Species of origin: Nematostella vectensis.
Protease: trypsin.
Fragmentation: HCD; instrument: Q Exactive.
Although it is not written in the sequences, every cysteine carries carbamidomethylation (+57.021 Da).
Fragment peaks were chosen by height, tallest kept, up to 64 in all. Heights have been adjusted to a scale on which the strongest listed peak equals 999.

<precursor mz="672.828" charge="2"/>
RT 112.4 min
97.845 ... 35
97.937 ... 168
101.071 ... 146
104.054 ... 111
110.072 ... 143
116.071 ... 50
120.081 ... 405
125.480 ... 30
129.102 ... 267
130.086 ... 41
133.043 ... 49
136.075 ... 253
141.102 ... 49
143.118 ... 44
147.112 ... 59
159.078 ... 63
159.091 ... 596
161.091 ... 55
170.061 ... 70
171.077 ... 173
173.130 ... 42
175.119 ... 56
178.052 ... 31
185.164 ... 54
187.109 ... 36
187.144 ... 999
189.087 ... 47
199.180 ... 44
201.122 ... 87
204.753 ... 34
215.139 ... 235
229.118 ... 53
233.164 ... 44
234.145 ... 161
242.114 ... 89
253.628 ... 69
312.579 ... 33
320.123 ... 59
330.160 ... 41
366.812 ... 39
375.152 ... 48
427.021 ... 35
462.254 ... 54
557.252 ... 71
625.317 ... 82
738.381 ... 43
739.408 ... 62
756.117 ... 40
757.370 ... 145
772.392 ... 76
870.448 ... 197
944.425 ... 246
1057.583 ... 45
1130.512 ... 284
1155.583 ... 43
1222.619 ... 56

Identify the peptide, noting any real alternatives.
TLWGDFYLDSK (prob. 99%)

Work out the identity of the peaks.
147.112 -> y1 | 234.145 -> y2 | 462.254 -> y4 | 625.317 -> y5 | 772.392 -> y6 | 944.425 -> y8 | 1130.512 -> y9 | 215.139 -> b2 | 129.102 -> y1-H2O | 130.086 -> y1-NH3 | 557.252 -> y9-NH3^2+ | 187.144 -> a2 | 201.122 -> internal LD-CO | 229.118 -> internal LD | 320.123 -> internal GDF | 120.081 -> F immonium | 136.075 -> Y immonium | 159.091 -> W immonium

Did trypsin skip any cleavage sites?
No missed cleavages.

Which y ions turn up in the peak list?
y1, y2, y4, y5, y6, y8 and y9.